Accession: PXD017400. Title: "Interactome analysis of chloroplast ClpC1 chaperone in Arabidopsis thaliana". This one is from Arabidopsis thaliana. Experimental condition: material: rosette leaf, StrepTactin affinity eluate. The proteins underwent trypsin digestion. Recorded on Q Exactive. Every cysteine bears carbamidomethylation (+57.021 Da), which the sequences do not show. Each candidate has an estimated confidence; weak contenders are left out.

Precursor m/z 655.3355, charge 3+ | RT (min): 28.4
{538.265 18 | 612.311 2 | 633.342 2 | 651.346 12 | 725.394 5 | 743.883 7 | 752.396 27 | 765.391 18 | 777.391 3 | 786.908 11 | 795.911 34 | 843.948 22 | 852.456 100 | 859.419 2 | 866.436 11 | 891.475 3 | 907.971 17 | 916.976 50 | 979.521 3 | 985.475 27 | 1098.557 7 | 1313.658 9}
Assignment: MELSPRAAELTNLFESR
Confidence: 99%
Other candidates: none
Molecular formula: C84H138N24O28S | Monoisotopic mass: 1962.9833 Da | Error: +0.7 ppm | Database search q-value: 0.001
Identified fragments: 538.265 -> y4, 651.346 -> y5, 765.391 -> y6, 866.436 -> y7, 979.521 -> y8, 752.396 -> y13^2, 795.911 -> y14^2, 852.456 -> y15^2, 916.976 -> y16^2, 985.475 -> b9, 1098.557 -> b10, 1313.658 -> b12, 633.342 -> y5-H2O, 743.883 -> y13-NH3^2, 786.908 -> y14-H2O^2, 843.948 -> y15-NH3^2, 907.971 -> y16-H2O^2